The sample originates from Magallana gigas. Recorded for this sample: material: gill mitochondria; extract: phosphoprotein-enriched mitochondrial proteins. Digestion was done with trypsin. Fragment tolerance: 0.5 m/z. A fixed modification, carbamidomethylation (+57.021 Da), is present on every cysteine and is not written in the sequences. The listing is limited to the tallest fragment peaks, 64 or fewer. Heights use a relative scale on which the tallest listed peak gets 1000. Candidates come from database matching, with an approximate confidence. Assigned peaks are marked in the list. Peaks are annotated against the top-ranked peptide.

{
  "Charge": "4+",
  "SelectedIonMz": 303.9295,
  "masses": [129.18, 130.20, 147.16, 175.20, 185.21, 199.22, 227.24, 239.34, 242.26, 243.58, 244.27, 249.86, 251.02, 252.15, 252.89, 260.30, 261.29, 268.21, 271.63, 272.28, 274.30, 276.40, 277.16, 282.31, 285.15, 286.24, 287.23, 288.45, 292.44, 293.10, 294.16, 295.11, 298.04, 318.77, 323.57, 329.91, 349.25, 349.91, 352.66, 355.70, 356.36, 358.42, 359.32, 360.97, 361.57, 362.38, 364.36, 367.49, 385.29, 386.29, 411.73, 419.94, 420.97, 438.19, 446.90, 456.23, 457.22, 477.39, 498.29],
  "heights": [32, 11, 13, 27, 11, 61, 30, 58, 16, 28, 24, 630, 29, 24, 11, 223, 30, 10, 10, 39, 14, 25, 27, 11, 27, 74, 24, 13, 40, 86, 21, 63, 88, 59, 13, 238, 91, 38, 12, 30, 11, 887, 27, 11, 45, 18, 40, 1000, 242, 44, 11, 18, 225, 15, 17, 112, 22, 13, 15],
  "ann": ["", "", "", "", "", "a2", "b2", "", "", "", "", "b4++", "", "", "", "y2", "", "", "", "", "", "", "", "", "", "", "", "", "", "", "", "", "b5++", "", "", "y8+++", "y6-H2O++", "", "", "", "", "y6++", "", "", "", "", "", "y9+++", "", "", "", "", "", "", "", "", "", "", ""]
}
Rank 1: ILRDPDKDLK - secure, 99%
Elemental formula: C53H93N15O17
Calculated monoisotopic mass: 1211.6874 Da
Intensity explained: 64%
Bond coverage: 5 of 9
Neutral mass: 1211.689 Da
Order taken from the database: R3-D4, D6-D8, L9-K10